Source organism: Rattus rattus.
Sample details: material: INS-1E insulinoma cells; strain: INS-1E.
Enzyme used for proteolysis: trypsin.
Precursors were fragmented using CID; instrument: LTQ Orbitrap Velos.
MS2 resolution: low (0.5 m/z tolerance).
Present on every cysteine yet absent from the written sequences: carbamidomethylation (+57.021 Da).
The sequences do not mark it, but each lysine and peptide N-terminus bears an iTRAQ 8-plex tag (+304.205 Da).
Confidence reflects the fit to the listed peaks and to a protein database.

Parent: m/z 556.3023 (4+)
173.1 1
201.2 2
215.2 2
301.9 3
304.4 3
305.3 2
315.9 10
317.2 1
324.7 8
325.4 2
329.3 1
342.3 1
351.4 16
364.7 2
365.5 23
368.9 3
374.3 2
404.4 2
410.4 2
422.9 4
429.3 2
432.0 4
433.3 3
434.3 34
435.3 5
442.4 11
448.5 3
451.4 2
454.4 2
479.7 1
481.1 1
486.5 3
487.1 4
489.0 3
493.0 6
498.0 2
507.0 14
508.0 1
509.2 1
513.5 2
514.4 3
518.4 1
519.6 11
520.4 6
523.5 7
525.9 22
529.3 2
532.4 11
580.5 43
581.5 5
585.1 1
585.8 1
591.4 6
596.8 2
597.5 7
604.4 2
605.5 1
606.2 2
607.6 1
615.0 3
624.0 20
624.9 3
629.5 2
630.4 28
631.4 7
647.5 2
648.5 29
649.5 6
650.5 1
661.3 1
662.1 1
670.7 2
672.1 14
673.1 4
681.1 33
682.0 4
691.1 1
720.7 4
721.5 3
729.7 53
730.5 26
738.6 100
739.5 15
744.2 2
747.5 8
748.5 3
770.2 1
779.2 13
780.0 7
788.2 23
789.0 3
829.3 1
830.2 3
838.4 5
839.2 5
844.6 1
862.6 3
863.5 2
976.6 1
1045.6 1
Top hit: ELTVDNSFEFEKR
P(correct): 99%
Mods: only the fixed ones
Mass error: -1.8 ppm
Backbone bonds with an ion: 8 of 12
Source protein: Probable ribosome biogenesis protein RLP24 (Rsl24d1, Q6P6G7)
Residues: 62-74
Measured neutral mass: 2221.180 Da
Residues the ladder does not order: L2-T3, F10-R13
Labelled peaks:
442.4,y4 2+
507.0,y5 2+ +E
580.5,y6 2+ +F
624.0,y7 2+ +S
681.1,y8 2+ +N
738.6,y9 2+ +D
788.2,y10 2+ +V
525.9,y10 3+
434.3,b1 +E
648.5,b3 +LT
324.7,b3 2+
747.5,b4 +V
862.6,b5 +D
489.0,b6 2+ +N
532.4,b7 2+ +S
672.1,y8-H2O 2+
779.2,y10-H2O 2+
529.3,b2-H2O
630.4,b3-H2O
729.7,y9-H2O 2+ or b4-H2O
435.3,b1 iso1
631.4,b3-H2O iso1
649.5,b3 iso1
748.5,b4 iso1
863.5,b5 iso1